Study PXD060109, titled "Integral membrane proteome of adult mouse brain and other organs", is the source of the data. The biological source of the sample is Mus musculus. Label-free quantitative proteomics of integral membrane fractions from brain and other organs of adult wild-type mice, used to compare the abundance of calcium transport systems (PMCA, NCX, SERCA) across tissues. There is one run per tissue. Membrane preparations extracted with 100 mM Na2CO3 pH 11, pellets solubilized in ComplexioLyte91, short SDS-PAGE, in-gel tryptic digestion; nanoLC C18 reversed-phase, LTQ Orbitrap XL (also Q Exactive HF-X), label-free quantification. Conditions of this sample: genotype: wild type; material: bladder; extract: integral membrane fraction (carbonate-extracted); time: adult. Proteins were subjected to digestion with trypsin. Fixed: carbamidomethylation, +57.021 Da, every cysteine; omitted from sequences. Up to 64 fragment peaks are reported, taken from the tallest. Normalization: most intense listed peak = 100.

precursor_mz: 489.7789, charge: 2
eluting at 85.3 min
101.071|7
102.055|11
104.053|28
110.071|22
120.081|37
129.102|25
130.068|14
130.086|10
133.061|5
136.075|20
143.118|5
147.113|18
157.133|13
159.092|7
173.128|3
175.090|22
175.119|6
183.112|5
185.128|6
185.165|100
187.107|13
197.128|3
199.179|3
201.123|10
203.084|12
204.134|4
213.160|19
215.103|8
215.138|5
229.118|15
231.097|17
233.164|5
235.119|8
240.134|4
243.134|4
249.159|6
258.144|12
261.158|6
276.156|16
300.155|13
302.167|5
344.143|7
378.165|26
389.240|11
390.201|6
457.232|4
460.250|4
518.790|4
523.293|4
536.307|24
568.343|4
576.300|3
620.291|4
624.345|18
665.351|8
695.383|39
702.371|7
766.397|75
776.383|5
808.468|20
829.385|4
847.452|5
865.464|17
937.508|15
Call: LVTEFLEK - very strong, 99%
Modifications: none
Theoretical neutral mass: 977.5433 Da
Mass error: -0.1 ppm
Share of listed intensity explained: 55%
Backbone bonds with an ion: 7 of 7
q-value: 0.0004
Source protein: All-trans-retinol dehydrogenase [NAD(+)] ADH7 (Adh7, Q64437)
Species: Mus musculus
Neutral mass: 977.543 Da
Residues whose order the peaks leave open: none
Peak identities: 102.06 [imm. E]; 120.08 [imm. F]; 129.10 [y1-H2O]; 130.09 [y1-NH3]; 147.11 [y1]; 173.13 [internal VT-CO]; 183.11 [internal VT-H2O]; 185.17 [a2]; 201.12 [internal VT]; 213.16 [b2]; 215.14 [internal LE-CO]; 231.10 [internal TE]; 233.16 [internal FL-CO]; 243.13 [internal LE]; 258.14 [y2-H2O]; 261.16 [internal FL]; 276.16 [y2]; 378.17 [internal TEF]; 389.24 [y3]; 390.20 [internal EFL]; 536.31 [y4]; 665.35 [y5]; 766.40 [y6]; 847.45 [y7-H2O]; 865.46 [y7]